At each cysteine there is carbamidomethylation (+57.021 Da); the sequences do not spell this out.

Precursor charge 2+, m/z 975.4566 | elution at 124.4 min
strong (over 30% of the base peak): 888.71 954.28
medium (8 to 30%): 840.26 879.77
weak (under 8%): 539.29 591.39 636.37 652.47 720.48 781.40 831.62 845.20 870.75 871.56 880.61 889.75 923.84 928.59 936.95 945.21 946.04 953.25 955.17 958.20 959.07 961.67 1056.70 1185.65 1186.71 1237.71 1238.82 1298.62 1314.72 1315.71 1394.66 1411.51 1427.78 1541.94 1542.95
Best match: (carb)-MPHNLEEQFEIYTQK [0.85]
Mods: carbamylation on the N-terminus
Calculated monoisotopic mass: 1948.8989 Da
Error: -0.1 ppm
Intensity explained: 63%
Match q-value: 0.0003
Source protein: Pyruvate dehydrogenase E1 component subunit alpha (pdhA, P21881)
Neutral mass: 1948.899 Da
Matched peaks: 539.29 y4, 652.47 y5, 928.59 y7, 1056.70 y8, 1185.65 y9, 1314.72 y10, 1427.78 y11, 1541.94 y12, 840.26 y13^2, 888.71 y14^2, 636.37 b5, 1298.62 b10, 879.77 y14-H2O^2, 1186.71 y9 13C, 1315.71 y10 13C, 1542.95 y12 13C

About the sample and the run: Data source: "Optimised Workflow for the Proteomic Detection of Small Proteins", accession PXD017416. Sample origin: Bacillus subtilis subsp. subtilis str. 168. Conditions of this sample: strain: 168 trp+; material: cells; extract: Lys-C digest; method: LTQ Orbitrap Elite, CID. Precursors were fragmented using CID. The fragment scans are low resolution (about ±0.5 m/z).